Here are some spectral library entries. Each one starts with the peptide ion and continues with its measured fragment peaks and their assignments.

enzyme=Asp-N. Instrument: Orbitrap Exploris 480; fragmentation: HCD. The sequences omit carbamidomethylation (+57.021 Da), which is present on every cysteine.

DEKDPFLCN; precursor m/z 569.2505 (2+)
{129.102, 100}
{293.092, 64} (y2)
{133.043, 61} (Imm-C(cam))
{120.081, 59} (Imm-F)
{133.061, 58} (y1)
{276.065, 35} (y2-17)
{488.199, 31} (b4)
{845.407, 29} (b7)
{732.318, 20} (b6)
{217.082, 19} (a2)
{245.129, 19} (int(PF))
{275.082, 15} (y2-18)
{360.156, 14} (int(DPF))
{274.122, 11} (int(LC))
{259.039, 11}
{650.300, 10} (y5)
{567.015, 10}
{470.191, 9} (b4-18)
{231.044, 9}
{697.360, 9}
{601.281, 8}
{601.334, 8}
{245.077, 7} (b2)
{633.327, 7}
{473.240, 7} (int(DPFL))
{355.161, 7} (b3-18)
{185.056, 7}
{396.937, 7}
{648.231, 7}
{289.134, 7}
{488.245, 7}
{566.870, 6}
{248.070, 6}
{373.172, 6} (b3)
{136.076, 6}
{358.214, 6} (int(PFL))
{1012.483, 6}
{784.388, 6}
{582.337, 6}
{645.344, 6}
{638.806, 6}
{147.113, 6}
{357.214, 5}
{518.290, 5}
{629.573, 5}
{691.368, 5}
{131.118, 5}
{563.156, 5}
{165.103, 5}
{615.893, 5}
{201.123, 5}
{795.199, 5}
{130.087, 5}
{487.270, 5}
{293.111, 5}
{226.118, 5}
{159.077, 5}
{668.854, 5}
{706.377, 5}
{207.124, 5}
{371.231, 5}
{703.605, 5}
{617.345, 5}
{181.062, 4}
ID confidence: firm, 99%

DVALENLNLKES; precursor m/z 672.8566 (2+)
{187.108, 100} (a2)
{129.102, 65}
{215.103, 52} (b2)
{286.140, 41} (b3)
{136.076, 22}
{946.487, 18} (y8)
{157.134, 15} (int(AL-28))
{217.082, 14} (y2-18)
{363.189, 13} (y3)
{590.318, 12} (y5)
{1130.611, 11} (y10)
{185.128, 10} (int(AL))
{788.905, 10}
{817.443, 10} (y7)
{120.081, 9}
{228.134, 9} (int(NL))
{159.092, 9}
{1032.514, 8}
{822.936, 7}
{928.470, 7} (y8-18)
{753.383, 7}
{133.065, 7}
{698.361, 7}
{476.272, 7} (y4)
{187.119, 6}
{243.135, 6} (int(LE))
{994.519, 6}
{634.333, 6}
{814.558, 6}
{655.336, 6}
{783.181, 6}
{765.405, 6}
{1059.572, 6} (y9)
{792.252, 6}
{584.308, 6}
{561.405, 6}
{794.906, 6}
{907.141, 5}
{750.390, 5}
{715.858, 5}
{142.087, 5}
{157.098, 5}
{640.468, 5}
{156.078, 5}
{688.359, 5}
{740.363, 5}
{567.797, 5}
{240.134, 5}
{746.372, 5}
{503.628, 5}
{660.327, 5}
{368.156, 5}
{712.392, 5}
{342.177, 4} (int(NLN))
{541.298, 4}
{612.841, 4}
{700.638, 4}
{169.097, 4}
{586.430, 4}
{518.264, 4}
ID confidence: firm, 99%

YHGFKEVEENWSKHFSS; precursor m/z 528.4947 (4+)
{120.081, 100} (Imm-F)
{301.130, 64} (b2)
{136.076, 59} (Imm-Y)
{129.102, 57}
{159.092, 52} (Imm-W)
{284.103, 24}
{273.135, 24} (a2)
{193.082, 22} (y2)
{130.065, 21}
{166.061, 20}
{692.338, 18} (y6)
{229.118, 14} (int(EV))
{231.124, 14}
{477.210, 13} (y4)
{201.123, 13} (int(EV-28))
{358.150, 12} (b3)
{228.113, 11}
{585.275, 10} (y14(3+))
{727.349, 10}
{177.102, 10}
{175.071, 9} (y2-18)
{235.108, 9} (int(FS))
{505.219, 9} (b4)
{530.921, 9}
{893.391, 9}
{285.134, 9} (int(HF))
{462.235, 8} (int(GFKE))
{291.145, 8}
{605.305, 8} (y5)
{183.113, 8}
{617.275, 8} (b10(2+))
{381.682, 8} (b6(2+))
{992.457, 7} (y8)
{616.772, 7} (y10-18(2+))
{587.294, 7} (y5-18)
{675.311, 7} (y11(2+))
{878.418, 7} (y7)
{625.772, 6} (y10(2+))
{335.687, 6}
{1121.505, 6} (y9)
{300.150, 6}
{591.611, 6}
{257.140, 6} (int(HF-28))
{635.301, 6}
{744.352, 6} (b6-18)
{500.262, 5} (int(SKHF))
{764.346, 5}
{579.604, 5}
{796.382, 5}
{349.684, 5}
{633.317, 5} (b5)
{877.908, 5} (b14-17(2+))
{417.218, 5}
{335.182, 5}
{537.255, 5}
{615.296, 5}
{195.087, 5} (int(HG))
{522.249, 5}
{581.285, 5}
{157.061, 5}
{195.113, 5}
{608.769, 5} (b10-17(2+))
{649.974, 5} (y16(3+))
{207.113, 5} (int(FS-28))
ID confidence: firm, 99%